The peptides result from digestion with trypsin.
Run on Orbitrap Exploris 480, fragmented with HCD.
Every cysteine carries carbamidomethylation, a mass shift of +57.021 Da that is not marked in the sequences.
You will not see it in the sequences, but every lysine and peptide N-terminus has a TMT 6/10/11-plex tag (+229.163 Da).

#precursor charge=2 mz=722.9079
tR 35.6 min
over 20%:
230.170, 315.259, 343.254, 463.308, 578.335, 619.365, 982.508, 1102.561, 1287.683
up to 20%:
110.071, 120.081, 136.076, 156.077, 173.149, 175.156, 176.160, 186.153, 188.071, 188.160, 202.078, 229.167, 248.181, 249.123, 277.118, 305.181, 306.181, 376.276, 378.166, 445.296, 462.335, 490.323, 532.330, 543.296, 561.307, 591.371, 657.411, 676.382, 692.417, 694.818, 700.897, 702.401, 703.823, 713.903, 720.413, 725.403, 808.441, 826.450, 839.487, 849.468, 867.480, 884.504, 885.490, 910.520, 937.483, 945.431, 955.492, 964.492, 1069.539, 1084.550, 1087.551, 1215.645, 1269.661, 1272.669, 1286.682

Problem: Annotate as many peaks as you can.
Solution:
120.081 Imm-F
230.170 cleaved tag
249.123 TF internal
277.118 FE internal
315.259 a(1)+
343.254 b(1)+
376.276 y(1)+
378.166 FET internal
445.296 y(2)-H2O+
463.308 y(2)+
490.323 b(2)+
561.307 y(3)-NH3+
578.335 y(3)+
591.371 a(3)+
619.365 b(3)+
692.417 a(4)+
702.401 b(4)-H2O+
713.903 prec-H2O++
720.413 b(4)+
725.403 y(4)+
808.441 y(5)-H2O+
826.450 y(5)+
839.487 a(5)+
849.468 b(5)-H2O+
867.480 b(5)+
937.483 y(6)-H2O+
955.492 y(6)+
964.492 b(6)-H2O+
982.508 b(6)+
1069.539 b(7)+
1084.550 y(7)-H2O+
1102.561 y(7)+

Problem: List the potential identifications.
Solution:
  IFETFN[Deamidated]SK (confidence 0.99)